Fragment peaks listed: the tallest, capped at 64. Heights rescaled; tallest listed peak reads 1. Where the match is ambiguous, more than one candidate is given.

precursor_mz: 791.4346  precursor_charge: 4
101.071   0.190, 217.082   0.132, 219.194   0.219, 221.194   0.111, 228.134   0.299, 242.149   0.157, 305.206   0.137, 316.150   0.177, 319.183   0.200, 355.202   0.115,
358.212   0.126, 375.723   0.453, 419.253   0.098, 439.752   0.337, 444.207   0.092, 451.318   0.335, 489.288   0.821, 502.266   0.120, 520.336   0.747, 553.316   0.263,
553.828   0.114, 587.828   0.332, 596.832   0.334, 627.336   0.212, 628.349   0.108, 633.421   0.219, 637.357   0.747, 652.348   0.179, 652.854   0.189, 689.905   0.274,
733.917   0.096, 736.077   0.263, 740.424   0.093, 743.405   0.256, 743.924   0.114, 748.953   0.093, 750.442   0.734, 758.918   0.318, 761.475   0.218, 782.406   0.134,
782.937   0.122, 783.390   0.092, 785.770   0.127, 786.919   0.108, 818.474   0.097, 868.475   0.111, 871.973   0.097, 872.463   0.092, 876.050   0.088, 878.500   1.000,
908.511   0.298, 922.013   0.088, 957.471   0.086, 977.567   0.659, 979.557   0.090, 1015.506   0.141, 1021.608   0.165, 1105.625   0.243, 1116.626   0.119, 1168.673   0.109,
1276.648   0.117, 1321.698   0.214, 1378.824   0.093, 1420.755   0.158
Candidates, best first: {"(itraq8)-NAFIQVQSEVIGSPIFIM(diox)QLC(cam)K(itraq8)": "90%"}
Chemical formula: C128[13C]14H232N34[15N]2O40S2
Mass error: +0.5 ppm
Source protein: Acetyl-coa carboxylase (ACC1, B7G7S4)
Location: 307-328
Measured neutral mass: 3161.709 Da
Marked peaks:
* 101.071 = imm. Q
* 316.150 = internal SEV
* 358.212 = internal PIF
* 419.253 = b1
* 444.207 = internal VQSE
* 451.318 = y1
* 637.357 = b3
* 743.405 = y9²⁺
* 750.442 = b4
* 786.919 = y10²⁺
* 871.973 = y12²⁺
* 878.500 = b5
* 977.567 = b6
* 1105.625 = b7
* 1321.698 = b9
* 1420.755 = b10

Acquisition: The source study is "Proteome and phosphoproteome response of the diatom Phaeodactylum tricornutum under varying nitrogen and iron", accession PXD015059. The sample was obtained from Phaeodactylum tricornutum. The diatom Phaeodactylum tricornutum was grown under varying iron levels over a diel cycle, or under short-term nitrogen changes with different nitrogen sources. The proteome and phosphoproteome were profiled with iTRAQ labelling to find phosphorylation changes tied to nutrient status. Experimental condition: material: cells. Protease for the digest: trypsin. The instrument was LTQ Orbitrap Velos.